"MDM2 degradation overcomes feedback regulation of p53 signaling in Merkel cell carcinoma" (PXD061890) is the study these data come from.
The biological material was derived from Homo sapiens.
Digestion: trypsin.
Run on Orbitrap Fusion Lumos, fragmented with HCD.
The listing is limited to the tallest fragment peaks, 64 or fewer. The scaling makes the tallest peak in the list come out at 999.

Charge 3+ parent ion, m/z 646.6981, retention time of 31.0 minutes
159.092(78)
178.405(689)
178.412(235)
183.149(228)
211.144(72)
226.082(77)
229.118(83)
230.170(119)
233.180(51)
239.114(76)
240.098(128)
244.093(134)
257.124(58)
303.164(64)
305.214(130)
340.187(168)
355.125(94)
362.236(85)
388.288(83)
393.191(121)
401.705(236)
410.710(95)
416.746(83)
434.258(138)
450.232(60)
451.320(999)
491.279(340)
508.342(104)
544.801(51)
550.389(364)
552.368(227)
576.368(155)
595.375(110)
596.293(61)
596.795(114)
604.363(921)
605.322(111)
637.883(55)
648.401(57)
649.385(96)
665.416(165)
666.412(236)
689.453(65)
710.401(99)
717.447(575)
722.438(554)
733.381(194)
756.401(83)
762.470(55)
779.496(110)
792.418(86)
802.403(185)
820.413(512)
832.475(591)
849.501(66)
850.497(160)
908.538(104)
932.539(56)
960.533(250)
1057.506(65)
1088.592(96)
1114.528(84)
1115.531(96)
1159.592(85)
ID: (tmtpro)-EGLLDQQQGDVK(tmtpro)
Conf.: 0.99
Chemical formula: C71[13C]14H142N18[15N]4O28; Calculated mass: 1937.0715 Da; Error: +0.5 ppm; Bonds covered: 11 of 11; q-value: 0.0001; Protein: Unhealthy ribosome biogenesis protein 2 homolog (URB2, Q14146); Position in protein: 256-267; Neutral mass: 1937.072 Da; Order not fixed by the main ion series: none
Peak assignments:
| m/z | ion |
|---|---|
| 229.118 | internal LD |
| 244.093 | internal DQ |
| 257.124 | internal QQ |
| 305.214 | whole tag |
| 416.746 | y5-H2O++ |
| 434.258 | b1 |
| 451.320 | y1 |
| 491.279 | b2 |
| 544.801 | y7-H2O++ |
| 550.389 | y2 |
| 576.368 | a3 |
| 604.363 | b3 |
| 665.416 | y3 |
| 689.453 | a4 |
| 717.447 | b4 |
| 722.438 | y4 |
| 832.475 | b5 |
| 850.497 | y5 |
| 932.539 | a6 |
| 960.533 | b6 |
| 1088.592 | b7 |